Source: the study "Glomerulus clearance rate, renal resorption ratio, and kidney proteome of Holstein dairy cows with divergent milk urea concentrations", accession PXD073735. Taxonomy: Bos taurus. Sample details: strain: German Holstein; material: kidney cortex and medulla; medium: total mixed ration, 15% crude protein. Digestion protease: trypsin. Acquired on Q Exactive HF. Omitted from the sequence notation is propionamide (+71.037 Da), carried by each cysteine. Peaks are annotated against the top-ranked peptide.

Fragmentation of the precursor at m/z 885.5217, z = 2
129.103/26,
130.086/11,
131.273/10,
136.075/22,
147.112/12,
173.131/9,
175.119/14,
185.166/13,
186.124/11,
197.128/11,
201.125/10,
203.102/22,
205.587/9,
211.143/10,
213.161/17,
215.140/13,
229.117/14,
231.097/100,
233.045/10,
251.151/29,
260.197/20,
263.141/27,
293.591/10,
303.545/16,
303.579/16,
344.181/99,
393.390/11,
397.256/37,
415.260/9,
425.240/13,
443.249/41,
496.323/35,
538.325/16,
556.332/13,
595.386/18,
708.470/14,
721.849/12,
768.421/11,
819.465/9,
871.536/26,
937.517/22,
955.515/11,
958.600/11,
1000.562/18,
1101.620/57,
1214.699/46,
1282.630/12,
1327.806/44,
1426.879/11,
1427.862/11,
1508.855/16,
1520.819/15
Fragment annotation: y1+ 147.112, y2+ 260.197, y3+ 397.256, y4+ 496.323, y5+ 595.386, y6+ 708.470, y7+ 871.536, y9+ 1101.620, y10+ 1214.699, y11+ 1327.806, y12+ 1426.879, b2+ 231.097, b3+ 344.181, b4+ 443.249, b5+ 556.332, y1-H2O+ 129.103, y1-NH3+ 130.086, b4-H2O+ 425.240, b5-H2O+ 538.325, a2+ 203.102, int(LV-CO) 185.166, int(LT-H2O) 197.128, int(LV) 213.161, int(LT) 215.140, int(HL) 251.151, Y immonium 136.075
Likeliest peptide: TELVLLTEYLVVHLK
Confidence: very strong
Mods: none
Molecular formula: C84H140N18O23
Calculated monoisotopic mass: 1769.0339 Da
Mass error: -2.8 ppm
Share of listed intensity explained: 70%
Bond coverage: 12 of 14
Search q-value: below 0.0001
Protein's organism: Bos taurus
Observed mass: 1769.029 Da
Residues the ladder does not order: T1-E2, T7-E8